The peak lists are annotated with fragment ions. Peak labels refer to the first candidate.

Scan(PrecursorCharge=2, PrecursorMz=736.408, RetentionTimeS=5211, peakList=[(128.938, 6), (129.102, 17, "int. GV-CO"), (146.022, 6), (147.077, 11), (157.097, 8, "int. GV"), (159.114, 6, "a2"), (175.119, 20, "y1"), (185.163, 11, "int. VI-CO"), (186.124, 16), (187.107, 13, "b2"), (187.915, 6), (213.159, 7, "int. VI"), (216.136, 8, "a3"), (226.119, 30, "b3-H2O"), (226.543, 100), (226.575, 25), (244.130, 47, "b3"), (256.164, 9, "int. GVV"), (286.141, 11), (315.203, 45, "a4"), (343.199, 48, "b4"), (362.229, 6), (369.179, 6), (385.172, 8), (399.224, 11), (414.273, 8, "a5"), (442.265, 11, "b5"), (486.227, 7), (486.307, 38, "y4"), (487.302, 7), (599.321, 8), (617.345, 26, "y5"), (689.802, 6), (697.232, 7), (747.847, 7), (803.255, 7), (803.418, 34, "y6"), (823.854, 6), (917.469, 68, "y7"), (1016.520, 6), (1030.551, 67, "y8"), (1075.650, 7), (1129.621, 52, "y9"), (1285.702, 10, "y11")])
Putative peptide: VSGVVINWMPTIR, probability 99%
PTMs: none
Molecular formula: C67H110N18O17S
Share of listed intensity explained: 67%
Cleavages seen: 9 of 12
From protein: Thiamine thiazole synthase (thi4, A0A7V4KDI9)
Measured neutral mass: 1470.801 Da

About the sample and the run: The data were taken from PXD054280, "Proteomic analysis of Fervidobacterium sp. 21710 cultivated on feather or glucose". Conditions of this sample: organism: Fervidobacterium sp; strain: DSM 21710; genome: CP126500. The protease used was trypsin. Instrument of acquisition: Orbitrap Exploris 480.